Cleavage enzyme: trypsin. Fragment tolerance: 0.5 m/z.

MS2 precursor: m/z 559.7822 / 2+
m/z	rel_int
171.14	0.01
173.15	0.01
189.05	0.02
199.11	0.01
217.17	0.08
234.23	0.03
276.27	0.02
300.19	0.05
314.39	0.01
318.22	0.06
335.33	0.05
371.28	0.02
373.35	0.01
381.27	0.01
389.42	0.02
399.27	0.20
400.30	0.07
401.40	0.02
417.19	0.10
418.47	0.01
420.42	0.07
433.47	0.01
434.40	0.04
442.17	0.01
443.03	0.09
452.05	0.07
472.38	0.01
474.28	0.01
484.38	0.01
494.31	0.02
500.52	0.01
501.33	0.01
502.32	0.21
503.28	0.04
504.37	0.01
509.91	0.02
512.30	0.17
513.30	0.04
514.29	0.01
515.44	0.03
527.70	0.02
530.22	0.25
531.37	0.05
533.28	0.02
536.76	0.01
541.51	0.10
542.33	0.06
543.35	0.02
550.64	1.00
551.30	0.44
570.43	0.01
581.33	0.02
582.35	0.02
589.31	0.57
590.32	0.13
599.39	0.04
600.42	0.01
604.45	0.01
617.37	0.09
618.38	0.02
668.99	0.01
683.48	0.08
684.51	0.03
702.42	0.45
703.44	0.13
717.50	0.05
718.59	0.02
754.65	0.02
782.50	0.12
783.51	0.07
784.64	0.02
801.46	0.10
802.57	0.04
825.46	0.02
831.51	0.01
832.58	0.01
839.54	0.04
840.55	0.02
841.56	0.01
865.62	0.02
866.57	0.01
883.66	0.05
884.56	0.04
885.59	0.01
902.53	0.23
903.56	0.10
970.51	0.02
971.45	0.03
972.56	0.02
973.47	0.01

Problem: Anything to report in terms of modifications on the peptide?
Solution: No reportable modification.

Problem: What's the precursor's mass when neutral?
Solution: With 1.00728 as the proton mass, (m/z − 1.00728) × 2 = 1117.550 Da.

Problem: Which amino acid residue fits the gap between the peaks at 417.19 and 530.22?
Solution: The match is leucine or isoleucine (L/I): gap 113.03, residue mass 113.08.

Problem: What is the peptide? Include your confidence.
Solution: SETVLSPEEK, 99%

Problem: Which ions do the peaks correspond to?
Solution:
189.05: a2
217.17: b2
300.19: b3-H2O
318.22: b3
399.27: b4-H2O
400.30: b4-H2O isotope
417.19: b4
443.03: y8-H2O^2
502.32: y4
503.28: y4 isotope
512.30: b5-H2O
513.30: b5-H2O isotope
530.22: b5
531.37: b5 isotope
550.64: precursor-H2O^2
589.31: y5
590.32: y5 isotope
599.39: b6-H2O
600.42: b6-H2O isotope
617.37: b6
618.38: b6 isotope
702.42: y6
703.44: y6 isotope
801.46: y7
802.57: y7 isotope
902.53: y8
903.56: y8 isotope